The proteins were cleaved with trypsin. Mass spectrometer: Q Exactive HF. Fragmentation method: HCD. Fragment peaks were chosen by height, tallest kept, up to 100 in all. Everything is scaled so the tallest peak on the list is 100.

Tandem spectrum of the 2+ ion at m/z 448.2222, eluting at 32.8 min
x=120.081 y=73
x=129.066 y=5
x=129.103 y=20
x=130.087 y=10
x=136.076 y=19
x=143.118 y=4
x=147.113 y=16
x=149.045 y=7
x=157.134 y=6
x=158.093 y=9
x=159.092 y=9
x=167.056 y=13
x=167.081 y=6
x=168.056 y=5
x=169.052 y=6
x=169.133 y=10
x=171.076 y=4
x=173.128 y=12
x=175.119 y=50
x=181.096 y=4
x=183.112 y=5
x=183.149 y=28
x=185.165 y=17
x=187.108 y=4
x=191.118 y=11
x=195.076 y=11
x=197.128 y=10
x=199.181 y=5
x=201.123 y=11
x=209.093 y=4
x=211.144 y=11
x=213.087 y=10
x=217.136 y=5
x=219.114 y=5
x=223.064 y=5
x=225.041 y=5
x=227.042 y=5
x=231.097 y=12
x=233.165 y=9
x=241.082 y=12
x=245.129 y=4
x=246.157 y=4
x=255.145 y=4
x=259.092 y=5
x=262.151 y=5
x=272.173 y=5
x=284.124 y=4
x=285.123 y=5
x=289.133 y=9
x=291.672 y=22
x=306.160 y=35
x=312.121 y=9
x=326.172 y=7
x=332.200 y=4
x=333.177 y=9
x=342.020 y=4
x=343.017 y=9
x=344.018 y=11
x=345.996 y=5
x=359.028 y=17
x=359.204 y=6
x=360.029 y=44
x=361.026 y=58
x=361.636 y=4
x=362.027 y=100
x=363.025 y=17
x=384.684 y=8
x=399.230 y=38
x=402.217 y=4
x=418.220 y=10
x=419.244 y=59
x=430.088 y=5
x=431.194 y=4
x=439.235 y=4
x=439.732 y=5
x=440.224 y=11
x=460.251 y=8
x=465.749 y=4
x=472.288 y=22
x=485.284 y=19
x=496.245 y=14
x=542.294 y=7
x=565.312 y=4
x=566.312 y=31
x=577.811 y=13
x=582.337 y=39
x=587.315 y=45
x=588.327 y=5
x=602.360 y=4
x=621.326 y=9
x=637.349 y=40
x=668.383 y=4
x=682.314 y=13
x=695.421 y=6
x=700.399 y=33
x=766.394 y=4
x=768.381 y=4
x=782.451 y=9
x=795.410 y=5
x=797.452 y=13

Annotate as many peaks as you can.
175.119: y1 | 306.160: y2 | 419.244: y3 | 566.312: y4 | 637.349: y5 | 766.394: y6 | 259.092: b2 | 158.093: y1-17 | 289.133: y2-17 | 402.217: y3-17 | 241.082: b2-18 | 312.121: b3-18 | 231.097: a2 | 332.200: int(AFL) | 120.081: F immonium

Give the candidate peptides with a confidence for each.
EEAFLMR (99%)